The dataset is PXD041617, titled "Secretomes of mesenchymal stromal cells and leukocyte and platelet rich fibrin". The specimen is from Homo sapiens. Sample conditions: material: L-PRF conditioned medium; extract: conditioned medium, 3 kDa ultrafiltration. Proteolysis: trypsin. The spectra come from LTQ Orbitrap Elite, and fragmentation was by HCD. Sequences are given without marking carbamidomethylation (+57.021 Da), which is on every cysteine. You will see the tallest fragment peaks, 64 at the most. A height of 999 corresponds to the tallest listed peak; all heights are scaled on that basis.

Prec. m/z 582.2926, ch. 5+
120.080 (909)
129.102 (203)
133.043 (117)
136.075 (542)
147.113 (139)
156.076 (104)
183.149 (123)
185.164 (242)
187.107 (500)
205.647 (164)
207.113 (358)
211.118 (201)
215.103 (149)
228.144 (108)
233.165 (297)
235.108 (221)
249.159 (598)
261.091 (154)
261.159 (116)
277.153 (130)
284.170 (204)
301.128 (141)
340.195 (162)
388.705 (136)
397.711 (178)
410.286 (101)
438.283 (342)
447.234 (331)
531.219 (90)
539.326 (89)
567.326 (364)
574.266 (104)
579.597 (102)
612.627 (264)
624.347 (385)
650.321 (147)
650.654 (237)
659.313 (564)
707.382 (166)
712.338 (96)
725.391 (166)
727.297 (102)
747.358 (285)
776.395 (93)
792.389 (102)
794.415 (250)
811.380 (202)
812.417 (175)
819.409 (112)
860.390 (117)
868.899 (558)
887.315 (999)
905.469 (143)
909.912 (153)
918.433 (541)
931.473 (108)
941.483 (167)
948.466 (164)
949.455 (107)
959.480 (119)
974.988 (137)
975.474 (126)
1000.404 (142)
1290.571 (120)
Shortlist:
- ARPLEGTSFIVDQANRPHCVPDYHK: near certain, 99%
Modified residues: only the fixed ones | Explained intensity: 70% | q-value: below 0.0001 | Species: Homo sapiens | Specificity: one end was not made by the enzyme
Assigned peaks: 120.080 -> Imm-F; 129.102 -> y1-H2O; 133.043 -> Imm-C(cam); 136.075 -> Imm-Y; 147.113 -> y1; 187.107 -> internal-VD-CO; 207.113 -> internal-SF-CO; 211.118 -> b2-NH3; 215.103 -> internal-VD; 228.144 -> b2; 233.165 -> internal-FI-CO; 235.108 -> internal-SF; 261.159 -> internal-FI; 284.170 -> y2; 301.128 -> internal-YH; 397.711 -> b8-H2O 2+; 410.286 -> a4; 438.283 -> b4; 447.234 -> y3; 539.326 -> a5; 567.326 -> b5; 579.597 -> y14 3+; 612.627 -> y15 3+; 624.347 -> b6; 650.321 -> y16 3+; 650.654 -> y16 3+ 13C; 659.313 -> y5; 707.382 -> b7-H2O; 725.391 -> b7; 747.358 -> y12 2+; 794.415 -> b8-H2O; 811.380 -> y13 2+; 812.417 -> b8; 860.390 -> y14-NH3 2+; 868.899 -> y14 2+; 909.912 -> y15-NH3 2+; 918.433 -> y15 2+; 941.483 -> b9-H2O; 959.480 -> b9; 974.988 -> y16 2+